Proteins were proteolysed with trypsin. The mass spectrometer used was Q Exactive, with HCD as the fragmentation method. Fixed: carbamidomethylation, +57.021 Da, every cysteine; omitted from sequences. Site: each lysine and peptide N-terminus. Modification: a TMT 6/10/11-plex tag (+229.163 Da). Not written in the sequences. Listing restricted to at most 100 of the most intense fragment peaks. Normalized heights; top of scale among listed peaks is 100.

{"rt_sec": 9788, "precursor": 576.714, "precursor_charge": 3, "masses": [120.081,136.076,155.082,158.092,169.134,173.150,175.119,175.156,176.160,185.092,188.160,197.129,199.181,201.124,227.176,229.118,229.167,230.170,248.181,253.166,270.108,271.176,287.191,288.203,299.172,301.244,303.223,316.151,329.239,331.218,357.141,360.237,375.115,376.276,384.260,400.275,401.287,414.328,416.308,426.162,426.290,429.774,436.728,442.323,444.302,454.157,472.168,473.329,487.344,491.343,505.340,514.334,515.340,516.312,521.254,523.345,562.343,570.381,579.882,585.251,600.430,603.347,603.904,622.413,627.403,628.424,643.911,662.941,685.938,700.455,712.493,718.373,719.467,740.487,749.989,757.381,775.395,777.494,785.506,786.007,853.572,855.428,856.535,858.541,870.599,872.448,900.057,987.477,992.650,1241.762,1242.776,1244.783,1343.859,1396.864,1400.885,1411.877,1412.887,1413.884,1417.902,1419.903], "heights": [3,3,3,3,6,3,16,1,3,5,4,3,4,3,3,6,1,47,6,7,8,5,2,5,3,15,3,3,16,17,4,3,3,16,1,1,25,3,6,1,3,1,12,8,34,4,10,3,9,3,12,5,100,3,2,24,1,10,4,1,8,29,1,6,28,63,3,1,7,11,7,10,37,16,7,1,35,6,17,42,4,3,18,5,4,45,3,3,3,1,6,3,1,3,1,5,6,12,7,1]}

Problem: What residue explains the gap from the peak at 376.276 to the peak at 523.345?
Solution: Gap of 147.069 observed, consistent with residue mass 147.068 for phenylalanine (F).

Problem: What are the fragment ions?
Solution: 376.276 y1, 523.345 y2, 622.413 y3, 719.467 y4, 360.237 y4^2, 579.882 y8^2, 643.911 y9^2, 700.455 y10^2, 329.239 b1, 442.323 b2, 570.381 b3, 627.403 b4, 740.487 b5, 853.572 b6, 505.340 b7^2, 858.541 y5-17, 429.774 y5-17^2, 992.650 b7-17, 301.244 a1, 414.328 a2, 712.493 a5, 299.172 int. LQG, 120.081 F immonium, 230.170 tag ion

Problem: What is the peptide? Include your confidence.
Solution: VLQGLLRPVFK
How sure: 99%